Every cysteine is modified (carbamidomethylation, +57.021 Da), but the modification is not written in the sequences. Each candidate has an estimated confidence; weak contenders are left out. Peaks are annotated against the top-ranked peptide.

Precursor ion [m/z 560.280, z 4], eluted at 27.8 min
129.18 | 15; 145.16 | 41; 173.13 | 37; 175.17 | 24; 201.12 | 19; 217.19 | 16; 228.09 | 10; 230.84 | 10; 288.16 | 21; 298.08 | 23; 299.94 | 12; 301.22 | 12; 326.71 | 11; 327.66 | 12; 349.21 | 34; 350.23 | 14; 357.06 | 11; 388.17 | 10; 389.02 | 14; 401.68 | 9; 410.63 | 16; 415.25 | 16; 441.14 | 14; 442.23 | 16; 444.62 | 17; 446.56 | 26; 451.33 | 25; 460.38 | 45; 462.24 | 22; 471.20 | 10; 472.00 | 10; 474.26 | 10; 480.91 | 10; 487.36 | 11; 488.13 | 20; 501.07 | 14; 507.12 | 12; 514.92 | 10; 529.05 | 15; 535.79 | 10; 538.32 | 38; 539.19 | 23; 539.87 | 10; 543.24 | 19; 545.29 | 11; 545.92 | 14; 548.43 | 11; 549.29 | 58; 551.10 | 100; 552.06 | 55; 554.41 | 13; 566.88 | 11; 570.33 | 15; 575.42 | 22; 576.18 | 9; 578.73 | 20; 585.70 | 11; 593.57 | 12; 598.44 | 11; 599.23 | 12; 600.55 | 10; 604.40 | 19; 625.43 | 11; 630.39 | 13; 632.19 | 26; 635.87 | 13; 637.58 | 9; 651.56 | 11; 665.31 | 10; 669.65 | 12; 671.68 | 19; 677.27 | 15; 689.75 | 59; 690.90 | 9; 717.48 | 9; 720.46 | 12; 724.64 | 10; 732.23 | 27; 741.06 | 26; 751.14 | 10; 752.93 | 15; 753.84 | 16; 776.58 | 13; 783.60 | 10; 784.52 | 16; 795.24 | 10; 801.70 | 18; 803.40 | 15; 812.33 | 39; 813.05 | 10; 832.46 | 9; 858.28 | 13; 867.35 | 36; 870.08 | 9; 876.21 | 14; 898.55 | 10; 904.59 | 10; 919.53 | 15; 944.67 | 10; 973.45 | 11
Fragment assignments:
175.17	y1 +R
349.21	y3 +SS
462.24	y4 +I
549.29	y5 +S
575.42	y11(2+)
783.60	y15(2+)
812.33	y16(2+) +G
876.21	y17(2+) +Q
173.13	b2 +TA
288.16	b3 +D
545.29	b11(2+)
145.16	a2
689.75	y13(2+) or y20(3+)
Call: TADTVQGSTDLARSNATSISSR
Est. probability: 0.99
Alternative assignments: none found
Mods: none
Molecular formula: C88H152N30O38
Theoretical neutral mass: 2237.0884 Da
Matched intensity: 22%
Cleavages seen: 10 of 21
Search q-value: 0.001
Neutral mass: 2237.091 Da
Order not shown by the fragments: T1-A2, T4-V5, S8-L11, A12-T17

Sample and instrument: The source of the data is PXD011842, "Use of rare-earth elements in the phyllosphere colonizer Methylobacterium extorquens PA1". Sample source (organism): Methylorubrum extorquens PA1. Conditions of this sample: strain: PA1; material: bacterial cells; setting: in planta (Arabidopsis thaliana phyllosphere). Digested with trypsin. MS instrument: Orbitrap Fusion | fragmentation: HCD. Low-resolution MS/MS; allow 0.5 m/z on fragment masses.